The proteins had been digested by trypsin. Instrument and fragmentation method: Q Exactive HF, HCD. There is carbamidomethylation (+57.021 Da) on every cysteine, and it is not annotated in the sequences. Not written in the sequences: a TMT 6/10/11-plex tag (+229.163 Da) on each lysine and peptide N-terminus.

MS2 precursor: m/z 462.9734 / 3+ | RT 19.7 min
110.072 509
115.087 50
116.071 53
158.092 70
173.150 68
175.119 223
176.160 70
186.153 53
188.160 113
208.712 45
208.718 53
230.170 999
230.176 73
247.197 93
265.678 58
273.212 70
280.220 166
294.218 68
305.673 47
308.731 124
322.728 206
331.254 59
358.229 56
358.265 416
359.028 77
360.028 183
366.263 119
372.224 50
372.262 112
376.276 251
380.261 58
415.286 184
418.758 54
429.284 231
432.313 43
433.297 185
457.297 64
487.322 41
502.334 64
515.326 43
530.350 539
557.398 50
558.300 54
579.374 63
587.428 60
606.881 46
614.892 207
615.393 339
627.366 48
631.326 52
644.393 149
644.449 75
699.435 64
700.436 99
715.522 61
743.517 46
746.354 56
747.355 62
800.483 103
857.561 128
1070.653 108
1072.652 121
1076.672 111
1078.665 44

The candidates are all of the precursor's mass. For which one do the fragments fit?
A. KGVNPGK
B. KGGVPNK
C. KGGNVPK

Candidate A, KGVNPGK.

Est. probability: 99%
Matched peaks: cleaved tag = 230.17 | y3(2+) = 265.68 | b1(2+) = 294.22 | b2(2+) = 322.73 | y1-H2O = 358.27 | b3(2+) = 372.26 | y1 = 376.28 | y2-H2O = 415.29 | b4(2+) = 429.28 | y2 = 433.30 | precursor-NH3(3+) = 457.30 | y3 = 530.35 | b1 = 587.43 | y4-NH3 = 627.37 | y4 = 644.39 | b2 = 644.45 | a3 = 715.52 | b3 = 743.52 | y6 = 800.48 | b4 = 857.56